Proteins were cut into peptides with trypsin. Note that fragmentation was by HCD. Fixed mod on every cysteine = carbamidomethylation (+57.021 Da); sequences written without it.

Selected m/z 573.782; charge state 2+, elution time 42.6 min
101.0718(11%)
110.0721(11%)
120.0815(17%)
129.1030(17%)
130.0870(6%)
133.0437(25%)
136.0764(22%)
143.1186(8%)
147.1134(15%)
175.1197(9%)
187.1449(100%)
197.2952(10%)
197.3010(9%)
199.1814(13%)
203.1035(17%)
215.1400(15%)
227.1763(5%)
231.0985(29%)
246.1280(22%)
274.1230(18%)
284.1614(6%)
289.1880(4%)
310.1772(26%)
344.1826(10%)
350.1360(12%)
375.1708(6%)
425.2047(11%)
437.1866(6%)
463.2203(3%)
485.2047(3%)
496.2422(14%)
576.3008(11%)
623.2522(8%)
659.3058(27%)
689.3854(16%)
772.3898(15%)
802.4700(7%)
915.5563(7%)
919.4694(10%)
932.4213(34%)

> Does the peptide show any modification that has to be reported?
None.

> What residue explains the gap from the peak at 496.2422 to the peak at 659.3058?
The gap comes to 163.0636. The residue that fits is tyrosine (Y), residue mass 163.0633.

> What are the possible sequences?
- TLCIYADYK	99%

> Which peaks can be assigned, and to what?
* 129.1030 = y1-H2O
* 130.0870 = y1-NH3
* 133.0437 = imm. C(cam)
* 136.0764 = imm. Y
* 147.1134 = y1
* 187.1449 = a2
* 215.1400 = b2
* 246.1280 = int(LC-CO)
* 274.1230 = int(LC)
* 310.1772 = y2
* 350.1360 = int(YAD)
* 375.1708 = b3
* 425.2047 = y3
* 437.1866 = int(CIY)
* 463.2203 = int(IYAD)
* 496.2422 = y4
* 659.3058 = y5
* 772.3898 = y6
* 932.4213 = y7

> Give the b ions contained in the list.
b2 and b3.